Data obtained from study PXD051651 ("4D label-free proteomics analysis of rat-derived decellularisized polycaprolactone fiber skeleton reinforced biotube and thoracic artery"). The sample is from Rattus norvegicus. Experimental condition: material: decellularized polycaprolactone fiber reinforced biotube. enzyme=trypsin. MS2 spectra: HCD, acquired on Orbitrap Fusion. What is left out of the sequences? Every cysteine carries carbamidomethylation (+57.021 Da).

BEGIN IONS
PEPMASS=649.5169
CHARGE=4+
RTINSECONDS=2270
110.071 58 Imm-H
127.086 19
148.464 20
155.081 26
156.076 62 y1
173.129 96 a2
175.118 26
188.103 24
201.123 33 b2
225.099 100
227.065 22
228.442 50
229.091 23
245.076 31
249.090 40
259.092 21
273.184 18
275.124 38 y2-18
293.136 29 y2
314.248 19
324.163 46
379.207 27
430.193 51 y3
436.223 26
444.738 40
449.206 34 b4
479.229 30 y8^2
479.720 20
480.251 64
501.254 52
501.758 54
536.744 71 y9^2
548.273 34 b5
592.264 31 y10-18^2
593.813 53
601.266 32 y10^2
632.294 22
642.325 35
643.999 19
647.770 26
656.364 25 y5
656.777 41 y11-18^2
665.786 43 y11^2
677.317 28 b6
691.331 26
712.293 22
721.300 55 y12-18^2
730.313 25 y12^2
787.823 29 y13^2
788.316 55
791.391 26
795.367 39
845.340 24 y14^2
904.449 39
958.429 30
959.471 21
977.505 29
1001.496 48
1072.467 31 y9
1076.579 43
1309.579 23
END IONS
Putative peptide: SLTM[Oxidation]VEDNDDEEEDGDELLHHH
How sure: 99%
Other contenders: none
PTMs: oxidation on M4; Calculated monoisotopic mass: 2594.0351 Da; Precursor mass error: +1.3 ppm; Bonds covered: 15 of 21; Precursor neutral mass: 2594.038 Da